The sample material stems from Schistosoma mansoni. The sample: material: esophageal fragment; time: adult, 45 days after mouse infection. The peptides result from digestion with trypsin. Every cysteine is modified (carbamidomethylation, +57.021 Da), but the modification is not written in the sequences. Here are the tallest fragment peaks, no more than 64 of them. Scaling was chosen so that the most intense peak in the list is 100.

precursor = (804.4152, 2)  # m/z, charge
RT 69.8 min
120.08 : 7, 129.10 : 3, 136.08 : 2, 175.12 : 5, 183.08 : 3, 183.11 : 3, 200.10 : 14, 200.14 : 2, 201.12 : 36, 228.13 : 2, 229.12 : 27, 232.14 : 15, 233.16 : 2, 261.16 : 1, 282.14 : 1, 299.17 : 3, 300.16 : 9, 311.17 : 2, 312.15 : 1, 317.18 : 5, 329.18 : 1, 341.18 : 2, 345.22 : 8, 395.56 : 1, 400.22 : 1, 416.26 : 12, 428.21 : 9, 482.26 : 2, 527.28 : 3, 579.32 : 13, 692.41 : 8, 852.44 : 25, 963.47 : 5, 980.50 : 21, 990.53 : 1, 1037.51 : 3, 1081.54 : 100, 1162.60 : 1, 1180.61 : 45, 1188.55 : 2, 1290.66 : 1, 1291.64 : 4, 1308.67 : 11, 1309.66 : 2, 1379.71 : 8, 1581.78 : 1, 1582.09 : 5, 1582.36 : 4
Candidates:
  DIAQVTQCIYALGR | 50%
  DIAQVTQCLYALGR | 50%
Fragment annotation, taking the likeliest candidate:
136.08: immonium Y
175.12: y1
200.10: int(AQ)
200.14: int(QV-CO)
201.12: a2
228.13: int(QV)
229.12: b2
232.14: y2
282.14: b3-H2O
299.17: int(AQV)
300.16: b3
311.17: int(QVT-H2O)
329.18: int(QVT)
345.22: y3
400.22: a4
416.26: y4
428.21: b4
527.28: b5
579.32: y5
692.41: y6
852.44: y7
963.47: y8-NH3
980.50: y8
1081.54: y9
1162.60: y10-H2O
1180.61: y10
1290.66: y11-H2O
1291.64: y11-NH3
1308.67: y11
1379.71: y12